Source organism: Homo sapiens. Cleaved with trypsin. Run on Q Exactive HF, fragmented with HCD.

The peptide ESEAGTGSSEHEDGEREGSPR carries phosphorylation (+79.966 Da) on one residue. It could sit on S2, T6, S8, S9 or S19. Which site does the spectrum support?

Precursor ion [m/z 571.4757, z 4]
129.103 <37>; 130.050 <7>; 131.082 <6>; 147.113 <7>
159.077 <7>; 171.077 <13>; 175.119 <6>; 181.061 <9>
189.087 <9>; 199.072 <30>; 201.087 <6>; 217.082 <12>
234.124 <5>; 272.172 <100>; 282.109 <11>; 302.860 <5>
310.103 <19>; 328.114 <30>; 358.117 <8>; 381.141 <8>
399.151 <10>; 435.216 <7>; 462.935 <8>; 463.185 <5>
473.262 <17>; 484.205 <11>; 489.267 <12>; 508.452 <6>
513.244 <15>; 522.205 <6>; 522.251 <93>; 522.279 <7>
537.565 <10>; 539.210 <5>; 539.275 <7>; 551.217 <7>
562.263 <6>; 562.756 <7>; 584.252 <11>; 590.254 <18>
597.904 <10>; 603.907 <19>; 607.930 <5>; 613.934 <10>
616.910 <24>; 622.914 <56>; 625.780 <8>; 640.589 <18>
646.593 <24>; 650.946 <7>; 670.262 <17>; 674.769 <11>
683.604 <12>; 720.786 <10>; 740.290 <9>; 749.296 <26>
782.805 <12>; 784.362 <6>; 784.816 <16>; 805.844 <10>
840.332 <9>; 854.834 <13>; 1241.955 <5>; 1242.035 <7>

The site turns out to be S19: ESEAGTGSSEHEDGEREGS[Phospho]PR. On the basis of y8^2 at 484.205 and y11^2 at 674.769, the site that fits is S19, not S9. For y8^2 at 484.205, y11^2 at 674.769 and y13^2 at 782.805, S19 gives a match and placement on S8 gives none. y11^2 at 674.769, y13^2 at 782.805 and y15^2 at 854.834 will fit S19 but will not fit T6.

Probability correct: 99%
Ions assigned: [(131.082, "GT-CO internal"), (159.077, "GT internal"), (175.119, "y1"), (189.087, "a2"), (199.072, "b2-H2O"), (201.087, "EA internal"), (217.082, "b2"), (272.172, "y2"), (328.114, "b3-H2O"), (399.151, "b4-H2O"), (435.216, "y8-H3PO4^2"), (484.205, "y8^2"), (522.205, "y13^3"), (551.217, "y14^3"), (603.907, "y16^3"), (622.914, "y17^3"), (625.780, "y11-H3PO4^2"), (646.593, "y18^3"), (674.769, "y11^2"), (782.805, "y13^2"), (805.844, "y15-H3PO4^2"), (854.834, "y15^2")]